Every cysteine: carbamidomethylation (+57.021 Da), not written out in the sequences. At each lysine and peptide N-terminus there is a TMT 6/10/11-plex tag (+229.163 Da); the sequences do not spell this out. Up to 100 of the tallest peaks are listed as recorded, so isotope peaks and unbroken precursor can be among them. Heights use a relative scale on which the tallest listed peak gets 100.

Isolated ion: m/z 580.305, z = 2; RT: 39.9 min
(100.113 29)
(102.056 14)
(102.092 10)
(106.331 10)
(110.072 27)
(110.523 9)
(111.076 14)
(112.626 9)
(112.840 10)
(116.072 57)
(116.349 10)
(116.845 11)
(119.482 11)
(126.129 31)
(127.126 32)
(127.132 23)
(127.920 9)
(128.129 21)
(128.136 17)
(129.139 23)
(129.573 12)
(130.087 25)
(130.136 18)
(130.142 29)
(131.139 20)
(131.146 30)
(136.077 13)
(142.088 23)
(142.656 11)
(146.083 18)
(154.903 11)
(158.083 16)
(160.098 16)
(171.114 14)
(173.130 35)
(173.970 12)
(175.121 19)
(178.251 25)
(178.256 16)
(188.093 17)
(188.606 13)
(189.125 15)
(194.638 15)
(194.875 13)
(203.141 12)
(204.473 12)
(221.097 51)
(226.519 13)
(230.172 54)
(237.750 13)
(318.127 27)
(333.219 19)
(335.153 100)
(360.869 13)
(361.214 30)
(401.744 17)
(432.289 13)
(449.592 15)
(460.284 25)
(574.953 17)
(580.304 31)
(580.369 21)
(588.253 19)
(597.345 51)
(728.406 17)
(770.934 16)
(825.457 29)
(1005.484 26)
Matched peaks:
- immonium H, 110.072
- reporter, 126.129
- reporter, 127.126
- reporter, 127.132
- reporter, 128.129
- reporter, 128.136
- reporter, 129.139
- reporter, 130.136
- reporter, 130.142
- reporter, 131.139
- reporter, 131.146
- y1, 175.121
- cleaved tag, 230.172
- y2-NH3, 318.127
- a1, 333.219
- y2, 335.153
- b1, 361.214
- a2, 432.289
- b2, 460.284
- parent²⁺, 580.304
- b3, 597.345
- b5, 825.457
Peptide: MVHIDCR
Probability correct: 95%
Competing matches: none found
Mods: only the fixed ones; Chemical formula: C45[13C]4H83N14[15N]O13S2; Calculated mass: 1158.5841 Da; Matched intensity: 46%; Bonds covered: 5 of 6; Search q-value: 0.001; Source protein: Large ribosomal subunit protein uL2 (rplB, B8G1W9); Location: 183-189; Organism: Desulfitobacterium hafniense; Measured neutral mass: 1158.595 Da

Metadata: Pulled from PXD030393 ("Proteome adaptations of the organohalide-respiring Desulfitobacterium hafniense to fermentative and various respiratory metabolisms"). Source organism: Desulfitobacterium hafniense DCB-2. Conditions of this sample: strain: DCB-2; material: cells; extract: OFF-Gel peptide fraction; fraction: 09. Enzyme: trypsin. Acquisition details: instrument Orbitrap Fusion Lumos, fragmentation HCD.